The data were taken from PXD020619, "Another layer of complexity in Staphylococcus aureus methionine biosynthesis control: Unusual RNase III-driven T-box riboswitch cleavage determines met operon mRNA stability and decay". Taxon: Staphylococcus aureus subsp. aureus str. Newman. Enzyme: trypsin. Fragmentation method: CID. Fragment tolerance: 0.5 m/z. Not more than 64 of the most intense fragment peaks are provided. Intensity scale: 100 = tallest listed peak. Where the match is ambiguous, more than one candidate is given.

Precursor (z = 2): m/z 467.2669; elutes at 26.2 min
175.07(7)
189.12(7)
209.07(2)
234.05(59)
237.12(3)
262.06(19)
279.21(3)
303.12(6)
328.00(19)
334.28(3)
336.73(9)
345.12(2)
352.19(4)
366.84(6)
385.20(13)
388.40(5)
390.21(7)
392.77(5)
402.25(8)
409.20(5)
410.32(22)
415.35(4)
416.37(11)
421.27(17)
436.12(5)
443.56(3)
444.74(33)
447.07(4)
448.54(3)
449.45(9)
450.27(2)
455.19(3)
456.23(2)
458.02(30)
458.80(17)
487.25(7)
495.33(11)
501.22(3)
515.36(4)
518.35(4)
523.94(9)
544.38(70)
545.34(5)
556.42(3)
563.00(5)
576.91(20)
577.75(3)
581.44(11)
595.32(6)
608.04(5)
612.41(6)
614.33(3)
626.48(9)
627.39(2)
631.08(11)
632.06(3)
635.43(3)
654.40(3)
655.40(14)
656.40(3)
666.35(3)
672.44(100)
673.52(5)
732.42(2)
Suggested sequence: [Carbamidomethyl]-GFQGAIKR
ID confidence: 0.85
Lower-ranked matches: none close
Mods: carbamidomethylation on the N-terminus
Molecular formula: C41H68N14O11
Intensity explained: 55%
From protein: Large ribosomal subunit protein uL3 (rplC, A6QJ92)
Residues whose order the peaks leave open: none
Interpreted peaks: 175.07 y1, 234.05 a2, 262.06 b2, 303.12 y2, 336.73 y6²⁺, 390.21 b3, 410.32 y7²⁺, 416.37 y3, 447.07 b4, 458.02 prec-H2O²⁺, 501.22 b5-NH3, 518.35 b5, 544.38 y5, 545.34 y5 M+1, 614.33 b6-NH3, 655.40 y6-NH3, 656.40 y6-NH3 M+1, 672.44 y6, 673.52 y6 M+1